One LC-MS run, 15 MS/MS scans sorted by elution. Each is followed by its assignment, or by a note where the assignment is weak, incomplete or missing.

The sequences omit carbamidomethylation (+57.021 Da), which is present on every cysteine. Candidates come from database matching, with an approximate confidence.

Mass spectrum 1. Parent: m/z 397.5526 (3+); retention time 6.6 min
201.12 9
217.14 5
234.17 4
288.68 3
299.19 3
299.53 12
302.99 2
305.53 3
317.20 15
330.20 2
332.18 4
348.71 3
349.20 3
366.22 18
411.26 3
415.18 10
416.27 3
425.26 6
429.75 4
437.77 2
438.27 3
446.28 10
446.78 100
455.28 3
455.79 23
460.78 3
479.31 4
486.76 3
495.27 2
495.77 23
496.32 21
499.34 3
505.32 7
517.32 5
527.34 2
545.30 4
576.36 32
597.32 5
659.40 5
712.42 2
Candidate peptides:
1. TVAR[Label:13C(6)]T[Phospho]PLGQR[Label:13C(6)]: very strong, 99%
Error: -1.0 ppm
Fragment annotation:
201.12 9 b2
217.14 5 unknown
234.17 4 int(AR[Label:13C(6)])
288.68 3 y5++
299.19 3 unknown
299.53 12 unknown
302.99 2 unknown
305.53 3 unknown
317.20 15 unknown
330.20 2 y6-H3PO4++
332.18 4 unknown
348.71 3 unknown
349.20 3 unknown
366.22 18 y3
411.26 3 y7-H3PO4++
415.18 10 int(AR[Label:13C(6)]T[Phospho])
416.27 3 b4-H2O
425.26 6 unknown
429.75 4 unknown
437.77 2 unknown
438.27 3 unknown
446.28 10 unknown
446.78 100 y8-H3PO4++
455.28 3 unknown
455.79 23 unknown
460.78 3 unknown
479.31 4 y4
486.76 3 y8-H2O++
495.27 2 unknown
495.77 23 y8++
496.32 21 y9-H3PO4++
499.34 3 unknown
505.32 7 unknown
517.32 5 b5-H3PO4
527.34 2 unknown
545.30 4 y9++
576.36 32 y5
597.32 5 unknown
659.40 5 y6-H3PO4
712.42 2 unknown

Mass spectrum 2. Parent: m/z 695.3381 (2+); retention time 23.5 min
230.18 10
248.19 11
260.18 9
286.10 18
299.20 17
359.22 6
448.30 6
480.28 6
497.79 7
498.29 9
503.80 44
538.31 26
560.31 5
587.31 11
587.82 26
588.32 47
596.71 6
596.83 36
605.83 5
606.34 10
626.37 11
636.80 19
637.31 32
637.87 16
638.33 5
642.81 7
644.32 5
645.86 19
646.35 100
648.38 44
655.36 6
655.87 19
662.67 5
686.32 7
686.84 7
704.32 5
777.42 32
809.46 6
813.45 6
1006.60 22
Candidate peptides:
1. SES[Phospho]PK[Label:2H(4)]EPEQLR[Label:13C(6)]: moderate, 65%
Fragment annotation:
230.18 10 int(PK[Label:2H(4)])
248.19 11 unknown
260.18 9 unknown
286.10 18 b3-H3PO4
299.20 17 unknown
359.22 6 int(PK[Label:2H(4)]E)
448.30 6 unknown
480.28 6 unknown
497.79 7 unknown
498.29 9 unknown
503.80 44 y8++
538.31 26 y9-H3PO4++
560.31 5 unknown
587.31 11 unknown
587.82 26 unknown
588.32 47 unknown
596.71 6 unknown
596.83 36 unknown
605.83 5 unknown
606.34 10 unknown
626.37 11 unknown
636.80 19 unknown
637.31 32 unknown
637.87 16 unknown
638.33 5 unknown
642.81 7 y10-H2O++
644.32 5 b6-H3PO4
645.86 19 unknown
646.35 100 parent-H3PO4++
648.38 44 y5
655.36 6 unknown
655.87 19 unknown
662.67 5 unknown
686.32 7 unknown
686.84 7 unknown
704.32 5 unknown
777.42 32 y6
809.46 6 unknown
813.45 6 unknown
1006.60 22 y8

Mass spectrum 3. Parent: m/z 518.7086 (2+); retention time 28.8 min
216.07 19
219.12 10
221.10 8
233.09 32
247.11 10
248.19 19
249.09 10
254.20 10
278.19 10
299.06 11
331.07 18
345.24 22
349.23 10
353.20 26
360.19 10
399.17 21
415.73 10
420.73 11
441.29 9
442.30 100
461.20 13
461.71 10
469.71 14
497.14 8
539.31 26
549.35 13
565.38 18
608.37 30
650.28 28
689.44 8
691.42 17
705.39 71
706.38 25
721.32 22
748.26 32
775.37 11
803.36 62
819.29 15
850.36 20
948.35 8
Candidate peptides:
1. YS[Phospho]PS[Phospho]PPPK[Label:2H(4)]: very strong, 99%
Error: +0.9 ppm
Fragment annotation:
216.07 19 unknown
219.12 10 unknown
221.10 8 unknown
233.09 32 b2-H3PO4
247.11 10 unknown
248.19 19 y2
249.09 10 unknown
254.20 10 unknown
278.19 10 unknown
299.06 11 unknown
331.07 18 b2
345.24 22 y3
349.23 10 unknown
353.20 26 unknown
360.19 10 unknown
399.17 21 unknown
415.73 10 unknown
420.73 11 unknown
441.29 9 unknown
442.30 100 y4
461.20 13 unknown
461.71 10 unknown
469.71 14 parent-H3PO4++
497.14 8 b4-H3PO4
539.31 26 unknown
549.35 13 unknown
565.38 18 unknown
608.37 30 y6-H3PO4
650.28 28 unknown
689.44 8 unknown
691.42 17 unknown
705.39 71 unknown
706.38 25 unknown
721.32 22 unknown
748.26 32 unknown
775.37 11 y7-H3PO4
803.36 62 unknown
819.29 15 unknown
850.36 20 unknown
948.35 8 unknown

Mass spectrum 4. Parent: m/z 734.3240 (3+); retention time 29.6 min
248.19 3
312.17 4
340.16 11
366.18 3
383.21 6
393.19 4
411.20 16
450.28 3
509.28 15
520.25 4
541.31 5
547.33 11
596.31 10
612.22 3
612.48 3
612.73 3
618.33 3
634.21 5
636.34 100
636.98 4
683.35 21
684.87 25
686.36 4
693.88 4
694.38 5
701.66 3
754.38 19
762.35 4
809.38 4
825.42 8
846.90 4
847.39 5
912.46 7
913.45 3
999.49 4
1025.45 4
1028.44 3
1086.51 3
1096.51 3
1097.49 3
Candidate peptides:
1. GGPGAAPGGAS[Phospho]PASSSSAASSPSSGR[Label:13C(6)]: moderate, 80%
2. GGPGAAPGGASPAS[Phospho]SSSAASSPSSGR[Label:13C(6)]: very weak, 5%
Fragment annotation under the best match:
248.19 3 unknown
312.17 4 a5
340.16 11 b5
366.18 3 unknown
383.21 6 a6
393.19 4 b6-H2O
411.20 16 b6
450.28 3 unknown
509.28 15 y5
520.25 4 unknown
541.31 5 unknown
547.33 11 unknown
596.31 10 y6
612.22 3 unknown
612.48 3 unknown
612.73 3 unknown
618.33 3 unknown
634.21 5 unknown
636.34 100 unknown
636.98 4 unknown
683.35 21 y7
684.87 25 unknown
686.36 4 unknown
693.88 4 unknown
694.38 5 unknown
701.66 3 parent-H3PO4+++
754.38 19 y8
762.35 4 b11-H3PO4
809.38 4 unknown
825.42 8 y9
846.90 4 y20-H3PO4++
847.39 5 unknown
912.46 7 y10
913.45 3 unknown
999.49 4 y11
1025.45 4 unknown
1028.44 3 unknown
1086.51 3 y12
1096.51 3 unknown
1097.49 3 unknown

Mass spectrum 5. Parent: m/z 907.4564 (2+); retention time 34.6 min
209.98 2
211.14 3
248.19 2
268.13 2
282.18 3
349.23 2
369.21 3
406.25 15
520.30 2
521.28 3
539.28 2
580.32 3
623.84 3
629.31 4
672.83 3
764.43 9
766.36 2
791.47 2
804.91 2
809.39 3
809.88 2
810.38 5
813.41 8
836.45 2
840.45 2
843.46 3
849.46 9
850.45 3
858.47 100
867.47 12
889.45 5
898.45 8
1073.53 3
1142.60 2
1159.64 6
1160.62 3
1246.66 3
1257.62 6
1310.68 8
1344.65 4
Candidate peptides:
1. STPLASPSPSPGR[Label:13C(6)]S[Phospho]PQR[Label:13C(6)]: strong, 90%
Error: +3.3 ppm
Fragment annotation:
209.98 2 unknown
211.14 3 int(PL)
248.19 2 unknown
268.13 2 b3-H2O
282.18 3 int(PLA)
349.23 2 unknown
369.21 3 int(PLAS)
406.25 15 y3
520.30 2 unknown
521.28 3 unknown
539.28 2 b6-H2O
580.32 3 y11-H3PO4++
623.84 3 y12-H3PO4++
629.31 4 y11++
672.83 3 y12++
764.43 9 y15-H3PO4++
766.36 2 unknown
791.47 2 y7-H3PO4
804.91 2 unknown
809.39 3 unknown
809.88 2 unknown
810.38 5 unknown
813.41 8 y15++
836.45 2 unknown
840.45 2 unknown
843.46 3 unknown
849.46 9 unknown
850.45 3 unknown
858.47 100 parent-H3PO4++
867.47 12 unknown
889.45 5 y7
898.45 8 parent-H2O++
1073.53 3 y9
1142.60 2 unknown
1159.64 6 y11-H3PO4
1160.62 3 unknown
1246.66 3 y12-H3PO4
1257.62 6 y11
1310.68 8 b14-H3PO4
1344.65 4 y12

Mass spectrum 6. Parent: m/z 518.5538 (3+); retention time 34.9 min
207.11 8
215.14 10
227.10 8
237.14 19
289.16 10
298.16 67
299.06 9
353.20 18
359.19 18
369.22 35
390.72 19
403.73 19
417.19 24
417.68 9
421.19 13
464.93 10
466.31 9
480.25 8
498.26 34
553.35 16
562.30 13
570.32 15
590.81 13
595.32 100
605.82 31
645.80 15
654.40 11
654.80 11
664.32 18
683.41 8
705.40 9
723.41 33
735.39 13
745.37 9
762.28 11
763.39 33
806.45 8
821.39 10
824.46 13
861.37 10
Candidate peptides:
1. FSS[Phospho]R[Label:13C(6)]ES[Phospho]VPETSR[Label:13C(6)]: weak, 40%
2. FS[Phospho]SR[Label:13C(6)]ES[Phospho]VPETSR[Label:13C(6)]: very weak, 30%
3. FS[Phospho]S[Phospho]R[Label:13C(6)]ESVPETSR[Label:13C(6)]: very weak, 25%
Fragment annotation under the best match:
207.11 8 a2
215.14 10 unknown
227.10 8 int(PE)
237.14 19 unknown
289.16 10 y5-H2O++
298.16 67 y5++
299.06 9 unknown
353.20 18 unknown
359.19 18 unknown
369.22 35 y3
390.72 19 unknown
403.73 19 unknown
417.19 24 unknown
417.68 9 unknown
421.19 13 unknown
464.93 10 unknown
466.31 9 unknown
480.25 8 y4-H2O
498.26 34 y4
553.35 16 unknown
562.30 13 unknown
570.32 15 unknown
590.81 13 unknown
595.32 100 y5
605.82 31 unknown
645.80 15 unknown
654.40 11 unknown
654.80 11 y11-H3PO4++
664.32 18 unknown
683.41 8 unknown
705.40 9 unknown
723.41 33 unknown
735.39 13 unknown
745.37 9 unknown
762.28 11 unknown
763.39 33 unknown
806.45 8 unknown
821.39 10 unknown
824.46 13 unknown
861.37 10 unknown

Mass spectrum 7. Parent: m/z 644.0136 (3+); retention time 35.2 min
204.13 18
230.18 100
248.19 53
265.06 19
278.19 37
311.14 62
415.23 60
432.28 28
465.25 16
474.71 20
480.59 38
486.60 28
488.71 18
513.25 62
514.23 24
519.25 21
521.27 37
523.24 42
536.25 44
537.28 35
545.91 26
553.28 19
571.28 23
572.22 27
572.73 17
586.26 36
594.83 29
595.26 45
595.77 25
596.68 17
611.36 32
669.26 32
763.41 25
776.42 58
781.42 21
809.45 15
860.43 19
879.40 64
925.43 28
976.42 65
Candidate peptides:
1. SGPK[Label:2H(4)]PFSAPK[Label:2H(4)]PQTS[Phospho]PSPK[Label:2H(4)]: weak, 50%
Fragment annotation:
204.13 18 unknown
230.18 100 y2-H2O
248.19 53 y2
265.06 19 unknown
278.19 37 unknown
311.14 62 unknown
415.23 60 unknown
432.28 28 y4
465.25 16 unknown
474.71 20 unknown
480.59 38 unknown
486.60 28 unknown
488.71 18 unknown
513.25 62 unknown
514.23 24 unknown
519.25 21 unknown
521.27 37 unknown
523.24 42 unknown
536.25 44 unknown
537.28 35 unknown
545.91 26 unknown
553.28 19 unknown
571.28 23 unknown
572.22 27 unknown
572.73 17 unknown
586.26 36 unknown
594.83 29 unknown
595.26 45 unknown
595.77 25 unknown
596.68 17 unknown
611.36 32 parent-H3PO4+++
669.26 32 unknown
763.41 25 unknown
776.42 58 b8
781.42 21 unknown
809.45 15 unknown
860.43 19 unknown
879.40 64 unknown
925.43 28 y8
976.42 65 unknown

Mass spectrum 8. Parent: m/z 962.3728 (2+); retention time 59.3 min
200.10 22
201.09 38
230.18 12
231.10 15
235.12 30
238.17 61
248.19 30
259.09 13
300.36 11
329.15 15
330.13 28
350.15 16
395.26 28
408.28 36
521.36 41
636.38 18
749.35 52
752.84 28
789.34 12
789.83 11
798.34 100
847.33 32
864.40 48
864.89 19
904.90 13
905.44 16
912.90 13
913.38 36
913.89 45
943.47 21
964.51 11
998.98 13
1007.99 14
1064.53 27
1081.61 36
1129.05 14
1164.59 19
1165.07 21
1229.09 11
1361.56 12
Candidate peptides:
1. TEPHDS[Phospho]DCS[Phospho]VDLGISK[Label:2H(4)]: strong, 90%
Error: +0.1 ppm
Fragment annotation:
200.10 22 unknown
201.09 38 unknown
230.18 12 unknown
231.10 15 b2
235.12 30 unknown
238.17 61 y2
248.19 30 unknown
259.09 13 unknown
300.36 11 unknown
329.15 15 unknown
330.13 28 unknown
350.15 16 int(PHD)
395.26 28 unknown
408.28 36 y4
521.36 41 y5
636.38 18 y6
749.35 52 unknown
752.84 28 unknown
789.34 12 unknown
789.83 11 unknown
798.34 100 y14-H3PO4++
847.33 32 y14++
864.40 48 unknown
864.89 19 unknown
904.90 13 unknown
905.44 16 unknown
912.90 13 unknown
913.38 36 parent-H3PO4++
913.89 45 parent-H3PO4++ isotope
943.47 21 unknown
964.51 11 y9-H3PO4
998.98 13 unknown
1007.99 14 unknown
1064.53 27 unknown
1081.61 36 unknown
1129.05 14 unknown
1164.59 19 unknown
1165.07 21 unknown
1229.09 11 unknown
1361.56 12 y12-H3PO4

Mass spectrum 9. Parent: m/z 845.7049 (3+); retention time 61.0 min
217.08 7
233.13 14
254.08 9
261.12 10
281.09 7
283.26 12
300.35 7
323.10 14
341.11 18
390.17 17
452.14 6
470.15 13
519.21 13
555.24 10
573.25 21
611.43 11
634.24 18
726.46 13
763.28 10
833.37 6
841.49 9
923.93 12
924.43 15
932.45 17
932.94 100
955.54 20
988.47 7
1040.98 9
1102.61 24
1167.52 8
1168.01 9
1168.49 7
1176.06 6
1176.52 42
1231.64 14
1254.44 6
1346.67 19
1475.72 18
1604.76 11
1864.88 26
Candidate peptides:
1. LS[Phospho]SSSEPYEEDEFNDDQSIK[Label:2H(4)]K[Label:2H(4)]: weak, 60%
2. LSSS[Phospho]SEPYEEDEFNDDQSIK[Label:2H(4)]K[Label:2H(4)]: very weak, 20%
3. LSS[Phospho]SSEPYEEDEFNDDQSIK[Label:2H(4)]K[Label:2H(4)]: very weak, 15%
Fragment annotation under the best match:
217.08 7 int(SE)
233.13 14 int(PY-CO)
254.08 9 unknown
261.12 10 int(PY)
281.09 7 b2
283.26 12 y2
300.35 7 unknown
323.10 14 unknown
341.11 18 unknown
390.17 17 int(EPY)
452.14 6 unknown
470.15 13 unknown
519.21 13 int(EPYE)
555.24 10 unknown
573.25 21 b6-H3PO4
611.43 11 y5
634.24 18 int(PYEED)
726.46 13 y6
763.28 10 int(PYEEDE)
833.37 6 b8-H3PO4
841.49 9 y7
923.93 12 y15-H2O++
924.43 15 y15-NH3++
932.45 17 unknown
932.94 100 y15++
955.54 20 y8
988.47 7 y16-H2O++
1040.98 9 y17++
1102.61 24 y9
1167.52 8 unknown
1168.01 9 unknown
1168.49 7 unknown
1176.06 6 unknown
1176.52 42 unknown
1231.64 14 y10
1254.44 6 unknown
1346.67 19 y11
1475.72 18 y12
1604.76 11 y13
1864.88 26 y15

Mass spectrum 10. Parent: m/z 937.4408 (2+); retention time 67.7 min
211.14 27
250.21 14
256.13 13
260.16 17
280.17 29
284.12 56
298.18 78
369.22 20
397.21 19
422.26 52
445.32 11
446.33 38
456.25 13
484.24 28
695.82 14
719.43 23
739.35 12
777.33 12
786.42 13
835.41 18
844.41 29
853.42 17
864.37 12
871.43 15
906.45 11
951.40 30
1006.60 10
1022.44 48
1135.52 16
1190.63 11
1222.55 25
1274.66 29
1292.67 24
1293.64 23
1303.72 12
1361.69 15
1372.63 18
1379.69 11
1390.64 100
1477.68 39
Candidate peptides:
1. DAPISPASIASSSST[Phospho]PSSK[Label:2H(4)]: weak, 60%
2. DAPISPASIASSSS[Phospho]TPSSK[Label:2H(4)]: very weak, 20%
3. DAPISPASIASSS[Phospho]STPSSK[Label:2H(4)]: very weak, 15%
Fragment annotation under the best match:
211.14 27 int(PI)
250.21 14 unknown
256.13 13 a3
260.16 17 unknown
280.17 29 int(PIS-H2O)
284.12 56 b3
298.18 78 int(PIS)
369.22 20 a4
397.21 19 b4
422.26 52 y4
445.32 11 unknown
446.33 38 unknown
456.25 13 a5
484.24 28 b5
695.82 14 y14++
719.43 23 unknown
739.35 12 y15++
777.33 12 unknown
786.42 13 unknown
835.41 18 y17-H2O++
844.41 29 y17++
853.42 17 y9-H3PO4
864.37 12 y8
871.43 15 unknown
906.45 11 unknown
951.40 30 y9
1006.60 10 unknown
1022.44 48 y10
1135.52 16 y11
1190.63 11 unknown
1222.55 25 y12
1274.66 29 unknown
1292.67 24 y14-H3PO4
1293.64 23 unknown
1303.72 12 unknown
1361.69 15 unknown
1372.63 18 y14-H2O
1379.69 11 y15-H3PO4
1390.64 100 y14
1477.68 39 y15

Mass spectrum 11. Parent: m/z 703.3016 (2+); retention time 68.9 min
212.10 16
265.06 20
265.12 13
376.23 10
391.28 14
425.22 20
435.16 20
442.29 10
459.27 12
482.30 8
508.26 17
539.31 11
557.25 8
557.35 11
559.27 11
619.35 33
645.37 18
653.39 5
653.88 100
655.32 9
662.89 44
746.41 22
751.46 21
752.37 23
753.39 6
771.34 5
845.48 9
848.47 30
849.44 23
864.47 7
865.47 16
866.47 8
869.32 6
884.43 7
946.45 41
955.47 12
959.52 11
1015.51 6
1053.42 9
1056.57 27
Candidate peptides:
1. EYPS[Phospho]PPPS[Phospho]PLR[Label:13C(6)]: very strong, 99%
Error: +4.5 ppm
Fragment annotation:
212.10 16 unknown
265.06 20 unknown
265.12 13 a2
376.23 10 y7-H3PO4++
391.28 14 y3
425.22 20 y7++
435.16 20 unknown
442.29 10 unknown
459.27 12 unknown
482.30 8 unknown
508.26 17 y9-H3PO4++
539.31 11 unknown
557.25 8 y9++
557.35 11 y5-H3PO4
559.27 11 unknown
619.35 33 unknown
645.37 18 unknown
653.39 5 unknown
653.88 100 unknown
655.32 9 y5
662.89 44 unknown
746.41 22 unknown
751.46 21 y7-H3PO4
752.37 23 y6
753.39 6 unknown
771.34 5 unknown
845.48 9 unknown
848.47 30 unknown
849.44 23 y7
864.47 7 unknown
865.47 16 unknown
866.47 8 unknown
869.32 6 unknown
884.43 7 unknown
946.45 41 unknown
955.47 12 unknown
959.52 11 unknown
1015.51 6 y9-H3PO4
1053.42 9 unknown
1056.57 27 unknown

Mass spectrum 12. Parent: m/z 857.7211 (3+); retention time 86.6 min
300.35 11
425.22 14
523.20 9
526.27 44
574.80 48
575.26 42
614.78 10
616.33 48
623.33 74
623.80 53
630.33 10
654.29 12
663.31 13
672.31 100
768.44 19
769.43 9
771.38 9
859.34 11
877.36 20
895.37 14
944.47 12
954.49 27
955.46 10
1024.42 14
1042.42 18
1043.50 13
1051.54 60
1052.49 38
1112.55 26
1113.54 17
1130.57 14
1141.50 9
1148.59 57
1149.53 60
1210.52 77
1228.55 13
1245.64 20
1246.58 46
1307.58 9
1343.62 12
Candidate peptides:
1. IPMTPTS[Phospho]SFVSPPPPTAS[Phospho]PHSNR[Label:13C(6)]: weak, 45%
2. IPMT[Phospho]PTSSFVSPPPPTAS[Phospho]PHSNR[Label:13C(6)]: very weak, 15%
3. IPMTPTSS[Phospho]FVSPPPPTAS[Phospho]PHSNR[Label:13C(6)]: very weak, 15%
4. IPMTPTS[Phospho]SFVSPPPPT[Phospho]ASPHSNR[Label:13C(6)]: very weak, 5%
Fragment annotation under the best match:
300.35 11 unknown
425.22 14 b4-H2O
523.20 9 unknown
526.27 44 y10-H3PO4++
574.80 48 y11-H3PO4++
575.26 42 y10++
614.78 10 y11-H2O++
616.33 48 y5
623.33 74 b6-H2O
623.80 53 y11++
630.33 10 unknown
654.29 12 unknown
663.31 13 y12-H2O++
672.31 100 y12++
768.44 19 unknown
769.43 9 unknown
771.38 9 unknown
859.34 11 unknown
877.36 20 b8-H2O
895.37 14 b8
944.47 12 b9-H3PO4
954.49 27 y9-H3PO4
955.46 10 unknown
1024.42 14 b9-H2O
1042.42 18 b9
1043.50 13 unknown
1051.54 60 y10-H3PO4
1052.49 38 unknown
1112.55 26 unknown
1113.54 17 unknown
1130.57 14 b11-H3PO4
1141.50 9 b10
1148.59 57 y11-H3PO4
1149.53 60 y10
1210.52 77 b11-H2O
1228.55 13 b11
1245.64 20 y12-H3PO4
1246.58 46 y11
1307.58 9 b12-H2O
1343.62 12 y12

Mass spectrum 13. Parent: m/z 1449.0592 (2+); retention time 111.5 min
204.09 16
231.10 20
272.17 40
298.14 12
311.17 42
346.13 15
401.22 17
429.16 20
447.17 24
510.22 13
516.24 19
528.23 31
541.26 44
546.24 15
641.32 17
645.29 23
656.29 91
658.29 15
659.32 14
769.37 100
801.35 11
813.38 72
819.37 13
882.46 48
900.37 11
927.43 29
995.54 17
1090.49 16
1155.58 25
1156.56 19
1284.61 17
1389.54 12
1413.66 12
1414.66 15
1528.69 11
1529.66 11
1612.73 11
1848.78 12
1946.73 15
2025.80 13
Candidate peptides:
1. TEDTVLCS[Phospho]S[Phospho]DTDEECLIIDTECK[Label:2H(4)]: weak, 60%
2. TEDTVLCSS[Phospho]DT[Phospho]DEECLIIDTECK[Label:2H(4)]: very weak, 20%
3. TEDTVLCS[Phospho]SDT[Phospho]DEECLIIDTECK[Label:2H(4)]: very weak, 15%
Fragment annotation under the best match:
204.09 16 unknown
231.10 20 b2
272.17 40 unknown
298.14 12 unknown
311.17 42 y2
346.13 15 b3
401.22 17 unknown
429.16 20 b4-H2O
447.17 24 b4
510.22 13 unknown
516.24 19 unknown
528.23 31 b5-H2O
541.26 44 y4
546.24 15 b5
641.32 17 b6-H2O
645.29 23 unknown
656.29 91 y5
658.29 15 unknown
659.32 14 b6
769.37 100 y6
801.35 11 b7-H2O
813.38 72 unknown
819.37 13 unknown
882.46 48 y7
900.37 11 unknown
927.43 29 unknown
995.54 17 y8
1090.49 16 unknown
1155.58 25 y9
1156.56 19 unknown
1284.61 17 y10
1389.54 12 unknown
1413.66 12 y11
1414.66 15 y11 isotope
1528.69 11 y12
1529.66 11 unknown
1612.73 11 unknown
1848.78 12 unknown
1946.73 15 unknown
2025.80 13 unknown

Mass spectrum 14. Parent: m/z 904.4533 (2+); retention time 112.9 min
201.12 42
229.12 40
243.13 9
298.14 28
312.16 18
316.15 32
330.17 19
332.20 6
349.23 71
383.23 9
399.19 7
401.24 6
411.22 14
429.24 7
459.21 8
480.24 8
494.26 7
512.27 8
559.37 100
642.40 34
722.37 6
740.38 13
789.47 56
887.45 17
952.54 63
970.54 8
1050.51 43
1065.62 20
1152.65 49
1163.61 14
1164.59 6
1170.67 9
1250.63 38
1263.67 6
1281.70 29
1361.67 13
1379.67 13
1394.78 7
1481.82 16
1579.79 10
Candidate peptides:
1. VESLESLYFT[Phospho]PIPAR[Label:13C(6)]: very strong, 99%
Error: +1.1 ppm
Fragment annotation:
201.12 42 a2
229.12 40 b2
243.13 9 int(LE)
298.14 28 b3-H2O
312.16 18 int(ESL-H2O)
316.15 32 b3
330.17 19 int(ESL)
332.20 6 y3-NH3
349.23 71 y3
383.23 9 unknown
399.19 7 unknown
401.24 6 a4
411.22 14 b4-H2O
429.24 7 b4
459.21 8 int(ESLE)
480.24 8 unknown
494.26 7 unknown
512.27 8 unknown
559.37 100 y5
642.40 34 y6-H3PO4
722.37 6 y6-H2O
740.38 13 y6
789.47 56 y7-H3PO4
887.45 17 y7
952.54 63 y8-H3PO4
970.54 8 unknown
1050.51 43 y8
1065.62 20 y9-H3PO4
1152.65 49 y10-H3PO4
1163.61 14 y9
1164.59 6 unknown
1170.67 9 unknown
1250.63 38 y10
1263.67 6 unknown
1281.70 29 y11-H3PO4
1361.67 13 y11-H2O
1379.67 13 y11
1394.78 7 y12-H3PO4
1481.82 16 y13-H3PO4
1579.79 10 y13

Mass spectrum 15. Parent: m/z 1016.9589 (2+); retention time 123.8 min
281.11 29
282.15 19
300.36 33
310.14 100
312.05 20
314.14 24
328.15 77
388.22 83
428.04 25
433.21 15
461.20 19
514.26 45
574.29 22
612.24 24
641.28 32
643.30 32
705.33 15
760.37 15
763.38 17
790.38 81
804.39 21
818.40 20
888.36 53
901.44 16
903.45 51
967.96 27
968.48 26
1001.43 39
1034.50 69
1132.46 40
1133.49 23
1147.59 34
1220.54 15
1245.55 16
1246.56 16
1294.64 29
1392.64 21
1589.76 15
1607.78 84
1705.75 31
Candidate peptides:
1. PTEPTDFLMLFEGS[Phospho]PSGK: very strong, 98%
Error: +6.5 ppm
Fragment annotation:
281.11 29 unknown
282.15 19 unknown
300.36 33 unknown
310.14 100 b3-H2O
312.05 20 unknown
314.14 24 int(PTD)
328.15 77 b3
388.22 83 y4
428.04 25 unknown
433.21 15 unknown
461.20 19 int(PTDF)
514.26 45 y6-H3PO4
574.29 22 y11-H3PO4++
612.24 24 y6
641.28 32 b6
643.30 32 y7-H3PO4
705.33 15 int(PTDFLM)
760.37 15 unknown
763.38 17 unknown
790.38 81 y8-H3PO4
804.39 21 y15-H3PO4++
818.40 20 unknown
888.36 53 y8
901.44 16 b8
903.45 51 y9-H3PO4
967.96 27 parent-H3PO4++
968.48 26 unknown
1001.43 39 y9
1034.50 69 y10-H3PO4
1132.46 40 y10
1133.49 23 unknown
1147.59 34 y11-H3PO4
1220.54 15 unknown
1245.55 16 y11
1246.56 16 y11 isotope
1294.64 29 y12-H3PO4
1392.64 21 y12
1589.76 15 unknown
1607.78 84 y15-H3PO4
1705.75 31 y15

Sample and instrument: The sample was sourced from Homo sapiens. Experimental condition: strain: Jurkat (CD22BBz CAR clone) co-incubated with NALM6; material: cells; time: 15 min co-incubation; extract: phosphopeptides (TiO2 and Fe-NTA enrichment); fraction: high pH fraction 6. The proteins were cleaved with trypsin. Acquired on Q Exactive HF-X with HCD.